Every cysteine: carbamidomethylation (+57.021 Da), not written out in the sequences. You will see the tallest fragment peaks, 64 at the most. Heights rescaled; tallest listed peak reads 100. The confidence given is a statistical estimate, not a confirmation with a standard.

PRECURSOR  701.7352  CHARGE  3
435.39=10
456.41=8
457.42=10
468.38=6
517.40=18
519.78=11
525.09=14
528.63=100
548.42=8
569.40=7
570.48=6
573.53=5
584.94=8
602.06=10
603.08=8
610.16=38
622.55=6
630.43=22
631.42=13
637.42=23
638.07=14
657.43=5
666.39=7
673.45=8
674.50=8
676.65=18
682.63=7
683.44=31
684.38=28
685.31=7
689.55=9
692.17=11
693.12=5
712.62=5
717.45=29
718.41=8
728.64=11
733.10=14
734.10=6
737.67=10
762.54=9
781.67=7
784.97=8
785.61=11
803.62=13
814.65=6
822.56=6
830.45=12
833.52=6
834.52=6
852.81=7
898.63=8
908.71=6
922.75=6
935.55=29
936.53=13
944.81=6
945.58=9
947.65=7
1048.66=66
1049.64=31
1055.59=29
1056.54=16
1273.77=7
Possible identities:
#1 LAAGPVAGAGGLLPGAISLDLNR - fairly high, 90%
Mods: none | Formula: C93H159N27O28 | Mass error: -0.5 ppm | Intensity explained: 56% | Cleavages seen: 11 of 22 | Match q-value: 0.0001 | Protein match: anthranilate synthase (CHLRE_06g306601v5, A0A2K3DRC8) | Residues: 292-314 | Protein's organism: Chlamydomonas reinhardtii | Measured neutral mass: 2102.184 Da | Order not shown by the fragments: L1-A7, A9-G11, D20-R23
Fragment matches:
435.39=10 = ?
456.41=8 = ?
457.42=10 = ?
468.38=6 = b_12 2+
517.40=18 = y_4
519.78=11 = ?
525.09=14 = b_13 2+
528.63=100 = y_10 2+
548.42=8 = ?
569.40=7 = ?
570.48=6 = ?
573.53=5 = b_14 2+
584.94=8 = y_11 2+
602.06=10 = b_15 2+
603.08=8 = ?
610.16=38 = ?
622.55=6 = ?
630.43=22 = y_5
631.42=13 = ?
637.42=23 = b_8
638.07=14 = ?
657.43=5 = ?
666.39=7 = ?
673.45=8 = ?
674.50=8 = ?
676.65=18 = ?
682.63=7 = ?
683.44=31 = ?
684.38=28 = ?
685.31=7 = ?
689.55=9 = y_14-H2O 2+
692.17=11 = ?
693.12=5 = ?
712.62=5 = ?
717.45=29 = y_6
718.41=8 = y_6 isotope
728.64=11 = b_18-H2O 2+
733.10=14 = ?
734.10=6 = ?
737.67=10 = b_18 2+
762.54=9 = y_16 2+
781.67=7 = ?
784.97=8 = b_19-H2O 2+
785.61=11 = ?
803.62=13 = ?
814.65=6 = ?
822.56=6 = b_11
830.45=12 = y_7
833.52=6 = ?
834.52=6 = ?
852.81=7 = ?
898.63=8 = ?
908.71=6 = ?
922.75=6 = ?
935.55=29 = b_12
936.53=13 = b_12 isotope
944.81=6 = ?
945.58=9 = ?
947.65=7 = ?
1048.66=66 = b_13
1049.64=31 = b_13 isotope
1055.59=29 = y_10
1056.54=16 = y_10 isotope
1273.77=7 = b_16

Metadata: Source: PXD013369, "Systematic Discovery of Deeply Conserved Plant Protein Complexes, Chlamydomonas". Species: Chlamydomonas reinhardtii. Recorded for this sample: run type: fraction series; material: whole cells; fraction: 50. The protease used was trypsin. Fragmentation was done with CID. Expect fragment mass errors of up to 0.5 m/z.